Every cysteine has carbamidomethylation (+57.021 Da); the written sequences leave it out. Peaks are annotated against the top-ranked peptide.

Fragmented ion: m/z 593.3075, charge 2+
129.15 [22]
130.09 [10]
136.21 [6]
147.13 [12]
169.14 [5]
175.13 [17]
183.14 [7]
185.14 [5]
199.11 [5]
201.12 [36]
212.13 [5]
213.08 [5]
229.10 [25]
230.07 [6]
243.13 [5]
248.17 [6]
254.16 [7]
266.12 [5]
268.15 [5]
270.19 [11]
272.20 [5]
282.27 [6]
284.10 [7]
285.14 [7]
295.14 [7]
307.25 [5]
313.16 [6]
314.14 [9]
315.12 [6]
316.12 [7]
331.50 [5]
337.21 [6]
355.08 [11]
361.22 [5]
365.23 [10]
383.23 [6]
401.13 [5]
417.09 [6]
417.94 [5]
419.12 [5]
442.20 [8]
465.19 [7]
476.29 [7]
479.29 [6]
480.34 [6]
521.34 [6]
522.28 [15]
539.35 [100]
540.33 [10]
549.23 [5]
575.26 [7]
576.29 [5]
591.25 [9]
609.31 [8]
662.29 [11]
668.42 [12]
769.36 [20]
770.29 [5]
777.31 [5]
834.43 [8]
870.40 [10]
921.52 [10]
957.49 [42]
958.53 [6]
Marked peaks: y1 (175.13) | y4 (442.20) | y5 (539.35) | y5 2+ (270.19) | y6 (668.42) | y7 (769.36) | y8 (870.40) | y9 (957.49) | y9 2+ (479.29) | b2 (229.10) | b3 (316.12) | b4 (417.09) | y5-H2O (521.34) | y5-NH3 (522.28) | a2 (201.12) | y5 13C (540.33) | y7 13C (770.29) | y9 13C (958.53)
Possible sequences:
1. VESTTEPPAVR (confidence 99%)
Formula: C50H84N14O19; Bond coverage: 7 of 10; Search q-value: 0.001; Protein match: Protein transport protein Sec24C (SEC24C, P53992); Position in protein: 959-969; Species: Homo sapiens; Termini: one end was not made by the enzyme; Residues whose order the peaks leave open: V1-E2, P8-V10

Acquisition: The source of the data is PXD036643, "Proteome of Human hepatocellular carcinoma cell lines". The sample material stems from Homo sapiens. Conditions of this sample: run type: fraction series; strain: HCCLM3; material: cultured cells; health: hepatocellular carcinoma; medium: DMEM with 10% fetal bovine serum; extract: whole-cell lysate tryptic peptides, high-pH reversed-phase fractionated; fraction: 1. Enzyme used for proteolysis: trypsin. Acquired on Q Exactive HF with HCD. Fragment masses are of low resolution, good to about 0.5 m/z.